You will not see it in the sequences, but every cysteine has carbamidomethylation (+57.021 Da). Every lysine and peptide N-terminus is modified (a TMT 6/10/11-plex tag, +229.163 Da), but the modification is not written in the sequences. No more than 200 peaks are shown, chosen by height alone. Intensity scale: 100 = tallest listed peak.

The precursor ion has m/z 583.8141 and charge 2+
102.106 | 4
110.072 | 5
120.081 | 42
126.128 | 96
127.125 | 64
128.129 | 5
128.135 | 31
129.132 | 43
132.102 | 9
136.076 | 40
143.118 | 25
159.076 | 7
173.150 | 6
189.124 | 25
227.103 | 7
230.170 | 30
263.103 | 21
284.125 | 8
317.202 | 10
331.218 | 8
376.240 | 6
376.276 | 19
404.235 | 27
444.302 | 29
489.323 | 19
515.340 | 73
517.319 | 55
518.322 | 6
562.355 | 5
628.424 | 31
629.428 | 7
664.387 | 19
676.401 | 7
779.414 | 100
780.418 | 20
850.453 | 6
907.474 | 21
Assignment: SSIFDAGAGI (very high, 99%)
Chemical formula: C49[13C]4H84N11[15N]O17
Error: -3.9 ppm
Bond coverage: 9 of 9
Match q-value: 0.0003
Measured neutral mass: 1165.614 Da
Termini: one end was not made by the enzyme
Order taken from the database: none
Ion assignments: 120.081 (F immonium) | 126.128 (reporter ion) | 127.125 (reporter ion) | 128.129 (reporter ion) | 128.135 (reporter ion) | 129.132 (reporter ion) | 132.102 (y1) | 189.124 (y2) | 230.170 (whole tag) | 263.103 (int(FD)) | 317.202 (b1) | 376.240 (a2) | 404.235 (b2) | 489.323 (a3) | 517.319 (b3) | 518.322 (b3 iso1) | 664.387 (b4) | 779.414 (b5) | 780.418 (b5 iso1) | 850.453 (b6) | 907.474 (b7)

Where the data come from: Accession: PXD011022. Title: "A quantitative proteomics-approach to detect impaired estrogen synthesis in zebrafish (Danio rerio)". Sample source (organism): Danio rerio. Sample conditions: material: liver; time: 21 days exposure. The proteins were cleaved with trypsin. The mass spectrometer was Q Exactive.